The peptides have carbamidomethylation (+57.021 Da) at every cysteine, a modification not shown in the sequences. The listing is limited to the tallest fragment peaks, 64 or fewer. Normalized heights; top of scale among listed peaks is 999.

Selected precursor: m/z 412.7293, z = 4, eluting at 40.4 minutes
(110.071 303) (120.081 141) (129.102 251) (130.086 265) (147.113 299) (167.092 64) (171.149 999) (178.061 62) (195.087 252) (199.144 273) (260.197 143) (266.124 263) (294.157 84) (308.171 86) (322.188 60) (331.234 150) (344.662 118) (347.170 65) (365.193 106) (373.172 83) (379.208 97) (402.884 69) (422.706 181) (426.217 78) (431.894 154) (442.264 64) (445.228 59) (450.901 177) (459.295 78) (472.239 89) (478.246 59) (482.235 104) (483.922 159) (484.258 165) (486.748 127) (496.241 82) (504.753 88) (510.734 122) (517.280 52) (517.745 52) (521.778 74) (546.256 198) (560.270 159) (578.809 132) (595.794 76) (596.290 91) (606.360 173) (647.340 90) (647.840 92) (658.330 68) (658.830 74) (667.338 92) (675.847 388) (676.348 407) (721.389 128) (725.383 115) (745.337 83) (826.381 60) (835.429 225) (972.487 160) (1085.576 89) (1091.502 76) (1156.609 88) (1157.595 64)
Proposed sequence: VVVGHALHNDFQALK - 0.99
Mods: none; Formula: C75H118N22O20; Calculated monoisotopic mass: 1646.8893 Da; Precursor mass error: -0.7 ppm; Bonds covered: 13 of 14; From protein: Apoptosis-enhancing nuclease (AEN, Q8WTP8); Position in protein: 189-203; Species: Homo sapiens
Matched peaks: H immonium at 110.071, F immonium at 120.081, y1-H2O at 129.102, y1-NH3 at 130.086, y1 at 147.113, int GH-CO at 167.092, a2 at 171.149, int GH at 195.087, b2 at 199.144, y2 at 260.197, int GHA at 266.124, int VGH at 294.157, int HAL at 322.188, y3 at 331.234, int FQA at 347.170, int LHN at 365.193, int GHAL at 379.208, y11³⁺ at 431.894, y4-NH3 at 442.264, y12³⁺ at 450.901, y4 at 459.295, y13³⁺ at 483.922, y13³⁺+i at 484.258, y8²⁺ at 486.748, b10²⁺ at 521.778, y10²⁺ at 578.809, y5 at 606.360, y11²⁺ at 647.340, y11²⁺+i at 647.840, y12-NH3²⁺ at 667.338, y12²⁺ at 675.847, y12²⁺+i at 676.348, y6 at 721.389, y13²⁺ at 725.383, y7 at 835.429, y8 at 972.487, y9 at 1085.576, y10 at 1156.609

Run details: The sample analysed here came from Homo sapiens. enzyme=trypsin. Ions fragmented via HCD.